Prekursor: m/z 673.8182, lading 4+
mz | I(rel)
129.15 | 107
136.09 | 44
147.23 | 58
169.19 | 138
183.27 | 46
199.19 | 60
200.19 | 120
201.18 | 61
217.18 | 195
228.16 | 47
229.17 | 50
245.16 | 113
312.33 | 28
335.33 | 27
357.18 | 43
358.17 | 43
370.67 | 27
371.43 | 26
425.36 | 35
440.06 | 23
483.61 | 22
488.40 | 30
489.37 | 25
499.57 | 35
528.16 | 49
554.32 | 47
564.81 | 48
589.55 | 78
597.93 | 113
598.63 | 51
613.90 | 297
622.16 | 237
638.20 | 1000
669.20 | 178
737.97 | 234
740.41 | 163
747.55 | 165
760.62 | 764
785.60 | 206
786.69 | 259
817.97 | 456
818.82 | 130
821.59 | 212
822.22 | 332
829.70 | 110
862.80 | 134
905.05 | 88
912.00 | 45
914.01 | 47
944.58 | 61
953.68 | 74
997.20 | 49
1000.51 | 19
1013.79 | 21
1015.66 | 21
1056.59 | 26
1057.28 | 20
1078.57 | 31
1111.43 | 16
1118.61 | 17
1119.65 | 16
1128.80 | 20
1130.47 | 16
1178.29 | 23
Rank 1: GSPPPTYSPSMRPTYM[+15.9949]SVADEHLR [50%]; else GSPPPTYSPSM[+15.9949]RPTYMSVADEHLR [45%]
These differ only in where the modification sits.
Protein match: Protein tweety homolog 2 (Ttyh2, Q3TH73)
Interpreted peaks under the best match: 136.09 [imm Y], 335.33 [y5^2], 370.67 [y6^2], 425.36 [y3], 554.32 [y4], 740.41 [y6], 785.60 [y20^3], 817.97 [y21^3], 905.05 [y15^2], 997.20 [y17^2], 1078.57 [y18^2]

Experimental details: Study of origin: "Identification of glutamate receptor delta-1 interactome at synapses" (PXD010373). The analysed material came from Mus musculus. Sample conditions: strain: Swiss; material: brain synaptic membrane fraction; time: postnatal day 15; extract: immunoprecipitation, on-bead tryptic digest. Protein cleavage by trypsin. Instrument = Orbitrap Fusion Lumos; fragmentation = HCD. Expect fragment mass errors of up to 0.5 m/z.